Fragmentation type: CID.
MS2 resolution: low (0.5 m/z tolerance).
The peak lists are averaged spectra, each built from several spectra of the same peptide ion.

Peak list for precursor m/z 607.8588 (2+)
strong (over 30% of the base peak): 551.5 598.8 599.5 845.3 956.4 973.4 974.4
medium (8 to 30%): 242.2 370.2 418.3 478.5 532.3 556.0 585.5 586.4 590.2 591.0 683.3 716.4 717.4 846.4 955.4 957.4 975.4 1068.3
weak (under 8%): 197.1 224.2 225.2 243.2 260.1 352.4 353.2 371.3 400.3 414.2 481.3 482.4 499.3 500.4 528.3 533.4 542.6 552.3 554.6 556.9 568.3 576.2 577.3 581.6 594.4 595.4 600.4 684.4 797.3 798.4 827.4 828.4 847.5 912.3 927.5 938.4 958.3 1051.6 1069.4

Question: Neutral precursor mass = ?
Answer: (m/z − 1.00728) × 2 = 1213.703 Da.

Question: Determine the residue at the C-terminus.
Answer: Residue: lysine (K).

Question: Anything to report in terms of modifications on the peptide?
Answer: No modification to report.

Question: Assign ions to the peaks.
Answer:
- 260.1: y2 +LK
- 418.3: y4 +GT
- 532.3: y5 +N
- 716.4: y7 +LA
- 845.3: y8 +E
- 973.4: y9 +Q
- 551.5: y10^2+ +K
- 242.2: b2 +LK
- 370.2: b3 +Q
- 499.3: b4 +E
- 683.3: b6 +LA
- 797.3: b7 +N
- 955.4: b9 +GT
- 1068.3: b10 +L
- 400.3: y4-H2O
- 827.4: y8-H2O
- 956.4: y9-NH3
- 224.2: b2-H2O
- 353.2: b3-NH3
- 481.3: b4-H2O
- 594.4: b5-H2O
- 938.4: b9-NH3
- 1051.6: b10-NH3
- 927.5: a9
- 478.5: b9^2+ or y9-H2O^2+
- 598.8: precursor-H2O^2+
- 371.3: b3 isotope
- 500.4: b4 isotope
- 533.4: y5 isotope
- 684.4: b6 isotope
- 717.4: y7 isotope
- 846.4: y8 isotope
- 957.4: y9-NH3 isotope
- 974.4: y9 isotope
- 1069.4: b10 isotope

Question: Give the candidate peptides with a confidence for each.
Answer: LKQELANGTLK [99%]

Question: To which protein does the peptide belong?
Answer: Multidrug efflux pump subunit AcrA (acrA, P0AE06), residues 226 to 236.

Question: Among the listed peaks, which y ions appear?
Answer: y2, y4, y5, y7, y8, y9 and y10.